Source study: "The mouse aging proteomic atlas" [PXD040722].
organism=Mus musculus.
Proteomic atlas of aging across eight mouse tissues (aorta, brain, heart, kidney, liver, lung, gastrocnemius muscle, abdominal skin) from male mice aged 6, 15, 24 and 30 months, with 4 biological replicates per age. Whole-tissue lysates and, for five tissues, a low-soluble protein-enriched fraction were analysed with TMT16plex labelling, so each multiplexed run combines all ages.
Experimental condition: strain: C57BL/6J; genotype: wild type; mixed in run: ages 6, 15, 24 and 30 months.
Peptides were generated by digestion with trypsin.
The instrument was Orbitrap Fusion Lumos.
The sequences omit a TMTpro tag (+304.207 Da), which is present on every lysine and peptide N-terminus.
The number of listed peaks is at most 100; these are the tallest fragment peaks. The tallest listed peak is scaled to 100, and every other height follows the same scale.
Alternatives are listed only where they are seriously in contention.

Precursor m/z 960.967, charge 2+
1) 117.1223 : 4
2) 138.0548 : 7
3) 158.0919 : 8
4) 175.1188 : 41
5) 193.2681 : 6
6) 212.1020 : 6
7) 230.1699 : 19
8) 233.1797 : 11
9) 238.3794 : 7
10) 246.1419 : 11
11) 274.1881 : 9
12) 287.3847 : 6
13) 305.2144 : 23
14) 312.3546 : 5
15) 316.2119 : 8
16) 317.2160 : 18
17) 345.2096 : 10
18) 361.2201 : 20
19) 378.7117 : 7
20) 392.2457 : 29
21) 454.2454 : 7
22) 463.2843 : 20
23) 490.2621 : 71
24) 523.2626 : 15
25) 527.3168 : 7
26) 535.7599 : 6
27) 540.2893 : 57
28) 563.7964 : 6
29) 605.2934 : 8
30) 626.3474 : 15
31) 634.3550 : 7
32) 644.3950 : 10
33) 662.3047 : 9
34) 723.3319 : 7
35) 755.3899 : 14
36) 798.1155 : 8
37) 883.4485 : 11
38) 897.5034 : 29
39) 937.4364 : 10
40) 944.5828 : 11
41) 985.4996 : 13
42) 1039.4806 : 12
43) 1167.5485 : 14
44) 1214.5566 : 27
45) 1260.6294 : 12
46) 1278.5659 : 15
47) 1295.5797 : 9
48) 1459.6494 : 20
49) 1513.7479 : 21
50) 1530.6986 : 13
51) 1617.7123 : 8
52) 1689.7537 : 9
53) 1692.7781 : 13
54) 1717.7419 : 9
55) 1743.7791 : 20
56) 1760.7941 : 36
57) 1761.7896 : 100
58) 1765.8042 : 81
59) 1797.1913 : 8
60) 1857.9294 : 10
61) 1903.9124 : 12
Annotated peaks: 158.09 = y1-NH3, 175.12 = y1, 274.19 = y2, 305.21 = intact tag, 361.22 = y3, 392.25 = b1, 463.28 = b2, 490.26 = y4, 605.29 = y5, 626.35 = b3, 662.30 = y6, 755.39 = b4, 883.45 = b5, 937.44 = y8, 1278.57 = y11-NH3, 1295.58 = y11
Interpretation: SAYEQTFQGDESVR
Confidence in the match: 0.99
Other candidates: n/a
Chemical formula: C76[13C]7H126N20[15N]2O30
Calculated mass: 1919.9186 Da
Bonds covered: 12 of 13
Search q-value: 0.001
Protein: Prolow-density lipoprotein receptor-related protein 1 (Lrp1, Q91ZX7)
Protein's organism: Mus musculus
Precursor neutral mass: 1919.919 Da
Termini: one end was not made by the enzyme
Stretches of unproven order: F7-Q8